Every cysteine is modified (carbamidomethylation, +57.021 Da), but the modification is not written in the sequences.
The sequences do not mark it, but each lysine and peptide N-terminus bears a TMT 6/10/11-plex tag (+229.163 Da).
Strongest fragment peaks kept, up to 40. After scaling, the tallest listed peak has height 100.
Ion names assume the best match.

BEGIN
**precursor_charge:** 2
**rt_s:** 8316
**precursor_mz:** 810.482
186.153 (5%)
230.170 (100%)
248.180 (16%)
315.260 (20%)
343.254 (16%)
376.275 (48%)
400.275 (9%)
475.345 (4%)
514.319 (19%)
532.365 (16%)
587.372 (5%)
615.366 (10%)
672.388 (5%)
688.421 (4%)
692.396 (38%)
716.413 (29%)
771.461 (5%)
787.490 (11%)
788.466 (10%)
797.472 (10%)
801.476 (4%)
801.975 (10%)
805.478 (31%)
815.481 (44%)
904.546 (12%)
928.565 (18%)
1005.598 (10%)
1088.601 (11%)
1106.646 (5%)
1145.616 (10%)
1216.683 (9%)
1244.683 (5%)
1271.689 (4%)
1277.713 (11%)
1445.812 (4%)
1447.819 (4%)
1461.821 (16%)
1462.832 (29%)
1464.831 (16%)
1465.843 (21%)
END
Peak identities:
- intact tag, 230.17
- a1, 315.26
- b1, 343.25
- y1, 376.28
- b2, 400.28
- y2, 475.35
- b3, 514.32
- y3, 532.37
- a4, 587.37
- b4, 615.37
- a5, 688.42
- y4, 692.40
- b5, 716.41
- a6, 787.49
- b6-H2O, 797.47
- parent-H2O++, 801.48
- parent-NH3++, 801.98
- y5, 805.48
- b6, 815.48
- y6, 904.55
- b7, 928.57
- y7, 1005.60
- b8, 1088.60
- y8, 1106.65
- b9, 1145.62
- a10, 1216.68
- b10, 1244.68
- y10, 1277.71
Best candidate: LGNTTVICGVK 0.99
PTMs: only the fixed ones; Calculated mass: 1618.9482 Da; Bond coverage: 10 of 10; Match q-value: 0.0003; Measured neutral mass: 1618.949 Da; Order not fixed by the main ion series: none

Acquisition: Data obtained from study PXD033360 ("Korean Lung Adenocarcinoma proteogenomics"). Sample organism: Homo sapiens. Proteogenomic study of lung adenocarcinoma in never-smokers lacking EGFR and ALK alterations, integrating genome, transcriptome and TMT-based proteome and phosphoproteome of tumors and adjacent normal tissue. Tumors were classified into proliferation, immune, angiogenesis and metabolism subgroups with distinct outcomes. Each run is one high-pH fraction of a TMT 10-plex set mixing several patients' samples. The sample: material: lung tissue; clinical group: never-smoker lung adenocarcinoma without EGFR or ALK alteration; extract: tryptic peptides, high-pH reversed-phase fraction, global proteome; fraction: 20. Enzymatic digestion was performed using trypsin. Spectra from Q Exactive, fragmentation method HCD.